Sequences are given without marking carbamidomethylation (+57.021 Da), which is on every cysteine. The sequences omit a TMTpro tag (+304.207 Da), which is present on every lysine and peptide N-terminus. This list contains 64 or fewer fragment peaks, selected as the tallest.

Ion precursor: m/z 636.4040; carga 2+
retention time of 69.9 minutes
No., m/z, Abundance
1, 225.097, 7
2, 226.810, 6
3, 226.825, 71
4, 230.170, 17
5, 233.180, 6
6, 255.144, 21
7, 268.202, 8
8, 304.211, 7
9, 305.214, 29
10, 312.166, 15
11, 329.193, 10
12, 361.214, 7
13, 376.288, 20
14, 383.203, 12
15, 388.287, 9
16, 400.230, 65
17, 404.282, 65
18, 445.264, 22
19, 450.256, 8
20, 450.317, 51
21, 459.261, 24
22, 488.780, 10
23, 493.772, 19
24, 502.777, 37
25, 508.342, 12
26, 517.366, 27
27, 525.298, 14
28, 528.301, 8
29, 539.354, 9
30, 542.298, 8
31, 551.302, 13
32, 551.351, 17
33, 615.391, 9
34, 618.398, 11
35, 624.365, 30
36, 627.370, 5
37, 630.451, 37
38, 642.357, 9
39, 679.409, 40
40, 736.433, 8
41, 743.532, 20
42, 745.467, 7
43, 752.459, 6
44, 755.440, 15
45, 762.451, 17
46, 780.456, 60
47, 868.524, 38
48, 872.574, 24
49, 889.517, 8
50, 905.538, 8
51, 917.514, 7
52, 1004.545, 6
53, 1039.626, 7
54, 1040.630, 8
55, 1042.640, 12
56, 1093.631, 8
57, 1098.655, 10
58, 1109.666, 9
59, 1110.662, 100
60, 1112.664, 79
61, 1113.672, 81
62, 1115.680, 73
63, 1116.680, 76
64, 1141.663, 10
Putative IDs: {"VILIEAGPR": "medium, 70%", "VLLIEAGPR": "very low, 30%"}
The sequence fits with Ile and with Leu.
Peak labels, taking the likeliest candidate:
| m/z | ion |
|---|---|
| 329.19 | y3 +GPR |
| 400.23 | y4 +A |
| 642.36 | y6 +IE |
| 755.44 | y7 +L |
| 868.52 | y8 +I |
| 404.28 | b1 +V |
| 517.37 | b2 +I |
| 630.45 | b3 +L |
| 743.53 | b4 +I |
| 872.57 | b5 +E |
| 255.14 | y2-NH3 |
| 312.17 | y3-NH3 |
| 383.20 | y4-NH3 |
| 376.29 | a1 |
| 305.21 | intact tag |

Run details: Sample: Bdellovibrio bacteriovorus HD100. Recorded for this sample: strain: HD100 and K-12 MG1655; material: cell pellet; genotype: wild type; medium: Ca/HEPES buffer. The protease here was trypsin. MS instrument: Orbitrap Fusion Lumos.